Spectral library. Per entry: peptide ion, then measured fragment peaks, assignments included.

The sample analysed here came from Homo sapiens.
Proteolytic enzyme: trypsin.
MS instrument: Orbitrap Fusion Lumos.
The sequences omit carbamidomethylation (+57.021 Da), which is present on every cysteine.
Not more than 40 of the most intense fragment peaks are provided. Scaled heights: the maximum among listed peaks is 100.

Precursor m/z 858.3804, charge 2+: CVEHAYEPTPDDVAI
157.133 5
171.112 7 internal-VA
175.118 5
199.107 5 internal-PT
203.138 10 y2
213.086 12 internal-PD
232.110 5 a2
256.129 5
265.117 9 internal-YE-CO
293.112 14 internal-YE
328.113 100 internal-PDD
399.186 16
422.155 7
427.181 19 internal-PDDV
470.223 5
498.217 18 internal-PDDVA
501.212 6
508.203 7
522.229 7
526.210 28 b4
569.249 8 a5
597.244 26 b5
621.298 10
629.312 9 y6
698.776 11 b12-H2O^2
760.305 28 b6
861.353 10 a7
872.327 6
889.347 94 b7
921.414 6
1008.448 20
1043.428 7
1059.451 5 a9
1069.436 41 b9-H2O
1087.446 39 b9
1107.517 7
1108.505 6
1125.515 10
1194.550 20
1414.550 20 b12
Probability correct: 99%